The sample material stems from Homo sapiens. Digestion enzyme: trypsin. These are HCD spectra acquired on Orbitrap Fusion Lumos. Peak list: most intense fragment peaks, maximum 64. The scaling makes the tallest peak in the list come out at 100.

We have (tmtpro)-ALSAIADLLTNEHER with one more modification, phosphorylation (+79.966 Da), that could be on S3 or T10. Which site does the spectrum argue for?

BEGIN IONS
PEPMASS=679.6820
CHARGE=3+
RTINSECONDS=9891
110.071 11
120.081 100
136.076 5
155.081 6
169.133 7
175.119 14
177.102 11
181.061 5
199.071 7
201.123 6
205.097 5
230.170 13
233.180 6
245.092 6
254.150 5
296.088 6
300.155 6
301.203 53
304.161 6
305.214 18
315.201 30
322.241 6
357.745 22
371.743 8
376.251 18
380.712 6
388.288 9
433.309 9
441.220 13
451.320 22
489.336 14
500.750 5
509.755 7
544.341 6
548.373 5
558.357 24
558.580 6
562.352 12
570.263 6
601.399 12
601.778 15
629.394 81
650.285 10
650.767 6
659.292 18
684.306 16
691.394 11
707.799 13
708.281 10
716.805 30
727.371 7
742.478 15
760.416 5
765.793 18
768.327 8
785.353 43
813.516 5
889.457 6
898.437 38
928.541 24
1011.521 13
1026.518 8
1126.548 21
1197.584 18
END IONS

The peptide is (tmtpro)-ALS(ph)AIADLLTNEHER, with the modification on S3. A fit to y6 at 785.353, y7 at 898.437 and y9 at 1126.548 is obtained with S3 and not with T10.

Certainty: 99%
Peak annotations:
y1	175.119
y2	304.161
y3	441.220
y4	570.263
y5	684.306
y6	785.353
y7	898.437
y8	1011.521
y9	1126.548
y10	1197.584
b1	376.251
b2	489.336
b4	727.371
b7	1026.518
y6-NH3	768.327
b3-H3PO4	558.357
b4-H3PO4	629.394
b5-H3PO4	742.478
b6-H3PO4	813.516
b7-H3PO4	928.541
int IAD	300.155
imm(H)	110.071
tag ion	305.214